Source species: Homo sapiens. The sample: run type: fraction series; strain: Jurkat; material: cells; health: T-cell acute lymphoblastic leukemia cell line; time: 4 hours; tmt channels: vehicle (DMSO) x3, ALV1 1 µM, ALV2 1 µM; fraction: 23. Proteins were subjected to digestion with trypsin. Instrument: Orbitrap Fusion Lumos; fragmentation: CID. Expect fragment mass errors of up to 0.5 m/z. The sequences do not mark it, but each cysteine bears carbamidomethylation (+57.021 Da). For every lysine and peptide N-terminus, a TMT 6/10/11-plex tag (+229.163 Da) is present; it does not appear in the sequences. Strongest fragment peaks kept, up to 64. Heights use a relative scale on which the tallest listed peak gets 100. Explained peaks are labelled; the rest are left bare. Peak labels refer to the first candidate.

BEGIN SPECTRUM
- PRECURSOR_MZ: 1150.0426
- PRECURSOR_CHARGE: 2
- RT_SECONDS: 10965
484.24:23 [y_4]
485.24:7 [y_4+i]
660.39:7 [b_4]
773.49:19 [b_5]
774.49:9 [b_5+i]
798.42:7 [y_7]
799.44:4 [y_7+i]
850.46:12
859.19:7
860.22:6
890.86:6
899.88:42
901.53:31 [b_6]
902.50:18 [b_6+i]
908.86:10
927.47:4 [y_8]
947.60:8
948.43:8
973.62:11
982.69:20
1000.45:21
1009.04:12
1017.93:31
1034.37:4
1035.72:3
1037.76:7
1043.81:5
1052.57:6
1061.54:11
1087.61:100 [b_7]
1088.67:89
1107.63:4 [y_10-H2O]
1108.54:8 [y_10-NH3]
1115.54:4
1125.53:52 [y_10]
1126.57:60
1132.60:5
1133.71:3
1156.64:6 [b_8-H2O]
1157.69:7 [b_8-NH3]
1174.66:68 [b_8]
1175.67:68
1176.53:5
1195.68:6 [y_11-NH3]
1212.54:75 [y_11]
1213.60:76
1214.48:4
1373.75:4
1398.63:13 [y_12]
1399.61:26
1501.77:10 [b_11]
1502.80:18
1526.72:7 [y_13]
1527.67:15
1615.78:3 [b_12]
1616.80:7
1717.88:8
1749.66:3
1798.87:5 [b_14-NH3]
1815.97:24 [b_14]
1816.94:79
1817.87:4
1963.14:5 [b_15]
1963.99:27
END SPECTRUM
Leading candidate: SVEDLQWSPTENTVFASC (99%)
Modified residues: only the fixed ones
Monoisotopic mass: 2298.0677 Da
Intensity explained: 41%
Bonds covered: 10 of 17
Protein match: Glutamate-rich WD repeat-containing protein 1 (GRWD1, Q9BQ67)
Location: 263-280
Specificity: one end was not made by the enzyme